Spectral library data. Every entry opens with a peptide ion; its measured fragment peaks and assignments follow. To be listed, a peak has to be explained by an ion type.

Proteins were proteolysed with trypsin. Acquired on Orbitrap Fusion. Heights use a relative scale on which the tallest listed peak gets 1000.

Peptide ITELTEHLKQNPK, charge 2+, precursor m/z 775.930
<peaks>
147.112:132 y1
187.144:117 a2
197.128:228 b2-H2O
215.138:197 b2
226.155:184 y2-H2O
244.165:845 y2
326.170:324 b3-H2O
344.181:262 b3
358.208:334 y3
469.233:148 y4-NH3
486.264:226 y4
547.799:243 y9++
604.344:402 y10++
614.361:365 y5
654.355:183 b11++
668.866:478 y11++
669.362:480 y11++ M+1
710.879:151 y12-NH3++
719.389:504 y12++
727.446:287 y6
766.922:752 prec-H2O++
767.424:1000 prec-NH3++
796.414:153 a7
824.415:281 b7
864.505:604 y7
937.499:276 b8
993.540:236 y8
1094.590:540 y9
1175.627:152 b10-H2O
1307.693:571 b11
</peaks>
Estimated probability: 0.99

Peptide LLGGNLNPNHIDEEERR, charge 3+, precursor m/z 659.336
<peaks>
175.118:38 y1
199.180:306 a2
227.175:83 b2
228.132:15 int(NL)
359.677:20 y5++
438.229:20 b5-NH3
542.261:17 y8++
571.292:25 y4-H2O
621.638:61 y16+++
647.810:177 y10++
704.831:98 y11++
718.353:46 y5
761.372:78 y12++
818.394:28 y13++
846.903:81 y14++
866.409:37 y15-H2O++
866.903:116 y15-NH3++
875.415:1000 y15++
931.958:148 y16++
</peaks>
Estimated probability: 0.99

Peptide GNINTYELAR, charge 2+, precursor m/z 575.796
<peaks>
129.112:18 Imm-R
136.075:72 Imm-Y
144.077:23 a2
155.045:141 b2-NH3
158.092:29 y1-NH3
172.071:739 b2
175.119:119 y1
200.139:54 int(NI-CO)
216.098:41 int(NT)
228.134:133 int(NI)
246.156:113 y2
257.160:92 a3
267.145:19 b3-H2O
268.129:60 b3-NH3
285.156:143 b3
311.173:16 int(INT-H2O)
329.181:27 int(INT)
342.214:15 y3-NH3
359.240:150 y3
367.696:25 y6-H2O++
382.171:38 b4-NH3
399.196:16 b4
424.717:83 y7-H2O++
470.274:14 y4-H2O
481.257:93 y8-H2O++
481.754:102 y8-NH3++
483.219:40 b5-NH3
488.282:301 y4
500.245:32 b5
508.203:20 int(NTYE)
566.789:39 prec-H2O++
567.277:56 prec-NH3++
651.345:501 y5
734.381:65 y6-H2O
735.372:29 y6-NH3
752.391:601 y6
848.423:190 y7-H2O
849.411:335 y7-NH3
866.434:1000 y7
962.494:42 y8-NH3
979.517:157 y8
</peaks>
Estimated probability: 0.99